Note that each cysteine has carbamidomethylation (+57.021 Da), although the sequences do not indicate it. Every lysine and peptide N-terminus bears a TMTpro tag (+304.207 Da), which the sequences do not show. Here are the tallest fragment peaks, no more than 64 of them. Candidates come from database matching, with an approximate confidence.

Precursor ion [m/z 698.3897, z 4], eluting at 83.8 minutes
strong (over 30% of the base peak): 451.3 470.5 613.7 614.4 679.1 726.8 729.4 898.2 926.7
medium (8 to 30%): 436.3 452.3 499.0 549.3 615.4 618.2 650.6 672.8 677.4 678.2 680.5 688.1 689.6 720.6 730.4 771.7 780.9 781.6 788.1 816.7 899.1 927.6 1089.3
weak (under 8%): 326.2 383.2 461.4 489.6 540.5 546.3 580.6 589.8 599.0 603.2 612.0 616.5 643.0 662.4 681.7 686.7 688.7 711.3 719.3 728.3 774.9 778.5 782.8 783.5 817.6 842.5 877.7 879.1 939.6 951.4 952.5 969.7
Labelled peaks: y1 +K 451.3 | y2 +Y 614.4 | y3 +D 729.4 | y4 +I 842.5 | y5 +P 939.6 | y5++ 470.5 | y6++ +G 499.0 | b4++ 540.5 | b5++ +M[+15.9949] 613.7 | b6++ +P 662.4 | b9++ +PPG 788.1 | b10++ +G 816.7 | b11++ +Y 898.2 | b12++ +G 926.7 | b15++ +PID 1089.3 | y1 isotope 452.3 | y2 isotope 615.4 | y3 isotope 730.4
Best match: VKQDM[+15.9949]PPPGGYGPIDYK
Confidence: almost certain, 99%
Other candidates: -
Mods: oxidation on M5; Chemical formula: C109[13C]21H203N23[15N]6O35S; Backbone bonds with an ion: 11 of 16; Order not fixed by the main ion series: V1-D4, P7-G9

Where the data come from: The sample comes from Rattus norvegicus. The sample: strain: Sprague Dawley; material: supraoptic nucleus (neuronal cell bodies); group: treatments mixed within TMT plex: control and 48 h water deprivation; fraction: 12. Digestion enzyme: trypsin. The spectra come from Orbitrap Fusion Lumos, and fragmentation was by CID. MS2 resolution: low (0.5 m/z tolerance).